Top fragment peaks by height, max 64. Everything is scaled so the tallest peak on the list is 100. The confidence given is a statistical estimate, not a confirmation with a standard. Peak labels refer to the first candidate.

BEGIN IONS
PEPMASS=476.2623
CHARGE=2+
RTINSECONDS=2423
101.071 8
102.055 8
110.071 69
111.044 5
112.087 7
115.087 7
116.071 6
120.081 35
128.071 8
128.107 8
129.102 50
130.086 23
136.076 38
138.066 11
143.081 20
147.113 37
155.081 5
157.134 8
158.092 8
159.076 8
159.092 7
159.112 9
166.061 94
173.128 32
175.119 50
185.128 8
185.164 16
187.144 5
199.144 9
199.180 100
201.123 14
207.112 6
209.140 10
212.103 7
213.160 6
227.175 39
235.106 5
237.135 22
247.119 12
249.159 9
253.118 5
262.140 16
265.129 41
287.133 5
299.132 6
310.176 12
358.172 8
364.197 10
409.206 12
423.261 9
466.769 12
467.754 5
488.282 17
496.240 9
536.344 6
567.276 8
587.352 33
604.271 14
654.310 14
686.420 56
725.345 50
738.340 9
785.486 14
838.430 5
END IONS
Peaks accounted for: y1 +K at 147.113, y2 +D at 262.140, y3 +F at 409.206, y4 +S at 496.240, y5 +A at 567.276, y6 +S at 654.310, y7 +A at 725.345, y8 +I at 838.430, b2 +LI at 227.175, y1-H2O at 129.102, y1-NH3 at 130.086, a2 at 199.180, imm. F at 120.081
Peptide: LIASASFDK 0.99
Modifications: none | Mass error: +2.9 ppm | Bond coverage: 8 of 8 | Species: Drosophila melanogaster | Order taken from the database: none

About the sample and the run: Organism(s): Drosophila melanogaster. Digested with trypsin. Which instrument and fragmentation? Q Exactive and HCD.